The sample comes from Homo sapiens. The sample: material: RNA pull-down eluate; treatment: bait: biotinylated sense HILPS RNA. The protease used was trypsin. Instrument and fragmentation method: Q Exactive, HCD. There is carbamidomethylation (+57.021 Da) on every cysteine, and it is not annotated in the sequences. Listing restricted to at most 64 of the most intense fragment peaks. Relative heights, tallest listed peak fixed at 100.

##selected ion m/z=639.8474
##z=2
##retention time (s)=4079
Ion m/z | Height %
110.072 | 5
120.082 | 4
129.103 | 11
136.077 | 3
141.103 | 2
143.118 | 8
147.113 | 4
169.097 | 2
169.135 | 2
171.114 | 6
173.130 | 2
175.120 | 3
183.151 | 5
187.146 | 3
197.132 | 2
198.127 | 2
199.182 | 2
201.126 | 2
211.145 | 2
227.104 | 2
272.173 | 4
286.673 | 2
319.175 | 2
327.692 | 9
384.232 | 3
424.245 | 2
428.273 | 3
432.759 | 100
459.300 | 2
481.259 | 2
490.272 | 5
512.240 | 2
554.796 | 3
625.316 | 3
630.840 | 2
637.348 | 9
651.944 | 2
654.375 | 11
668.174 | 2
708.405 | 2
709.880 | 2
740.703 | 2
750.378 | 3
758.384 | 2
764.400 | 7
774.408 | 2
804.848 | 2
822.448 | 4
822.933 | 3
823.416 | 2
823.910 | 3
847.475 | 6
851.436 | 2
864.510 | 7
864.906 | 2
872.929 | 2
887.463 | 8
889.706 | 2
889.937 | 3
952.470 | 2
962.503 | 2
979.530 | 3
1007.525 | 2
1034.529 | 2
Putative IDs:
#1 GLEN[Deamidated]PLPERPR (0.99)
Formula: C55H91N17O18; Calculated mass: 1277.6728 Da; Intensity explained: 65%; Bond coverage: 8 of 10; Organism: Homo sapiens; Measured neutral mass: 1277.680 Da
Fragment matches:
  143.12 a2
  171.11 b2
  175.12 y1
  183.15 PL-CO internal
  211.15 PL internal
  227.10 PE internal
  272.17 y2
  319.18 y5-NH3^2
  327.69 y5^2
  384.23 y6^2
  424.25 y7-NH3^2
  428.27 y3
  432.76 y7^2
  490.27 y8^2
  512.24 b5
  554.80 y9^2
  625.32 b6
  630.84 precursor-H2O^2
  637.35 y5-NH3
  654.38 y5
  847.48 y7-NH3
  864.51 y7
  962.50 y8-NH3
  979.53 y8
  1007.53 b9